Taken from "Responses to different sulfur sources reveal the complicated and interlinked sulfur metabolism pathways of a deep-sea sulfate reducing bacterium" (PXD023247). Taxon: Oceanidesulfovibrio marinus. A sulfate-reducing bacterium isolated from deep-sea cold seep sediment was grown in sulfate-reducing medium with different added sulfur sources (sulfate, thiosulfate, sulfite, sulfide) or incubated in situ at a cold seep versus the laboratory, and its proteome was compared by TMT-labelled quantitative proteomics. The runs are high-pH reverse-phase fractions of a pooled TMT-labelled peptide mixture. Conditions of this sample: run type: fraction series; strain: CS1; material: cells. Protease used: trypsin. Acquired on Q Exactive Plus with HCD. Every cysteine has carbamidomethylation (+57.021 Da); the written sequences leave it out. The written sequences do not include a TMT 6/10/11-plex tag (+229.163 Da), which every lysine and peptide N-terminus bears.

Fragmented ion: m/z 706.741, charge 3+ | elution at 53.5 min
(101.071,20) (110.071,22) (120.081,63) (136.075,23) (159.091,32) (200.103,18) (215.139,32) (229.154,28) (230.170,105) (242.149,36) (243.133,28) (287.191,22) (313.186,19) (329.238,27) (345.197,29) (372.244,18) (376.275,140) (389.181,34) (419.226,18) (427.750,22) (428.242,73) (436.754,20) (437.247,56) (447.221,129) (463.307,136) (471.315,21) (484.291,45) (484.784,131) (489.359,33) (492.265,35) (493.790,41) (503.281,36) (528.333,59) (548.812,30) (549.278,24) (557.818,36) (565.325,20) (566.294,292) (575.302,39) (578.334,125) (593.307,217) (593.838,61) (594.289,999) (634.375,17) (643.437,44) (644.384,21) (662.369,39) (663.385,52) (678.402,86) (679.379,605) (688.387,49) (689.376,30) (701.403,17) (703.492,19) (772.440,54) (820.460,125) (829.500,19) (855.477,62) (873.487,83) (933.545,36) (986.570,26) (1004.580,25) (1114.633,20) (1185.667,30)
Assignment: ALTQ(+0.98)GATLQAILEDSK
Certainty: probable, 95%
Modifications: deamidation on Q4
Calculated monoisotopic mass: 2117.1985 Da
Bonds covered: 11 of 15
From protein: Type I-E CRISPR-associated protein Cas7/Cse4/CasC (cas7e, A0ABX6ND85)
Residues: 76-91
Residues whose order the peaks leave open: A1-Q4, L12-E13
Fragment matches: 376.275 -> y(1) | 463.307 -> y(2) | 578.334 -> y(3) | 820.460 -> y(5) | 933.545 -> y(6) | 1004.580 -> y(7) | 644.384 -> b(4) | 701.403 -> b(5) | 772.440 -> b(6) | 873.487 -> b(7) | 986.570 -> b(8) | 1114.633 -> b(9) | 1185.667 -> b(10) | 493.790 -> y(7)-H2O 2+ | 557.818 -> y(8)-H2O 2+ | 855.477 -> b(7)-H2O | 313.186 -> internal LQA | 101.071 -> imm. Q | 230.170 -> intact tag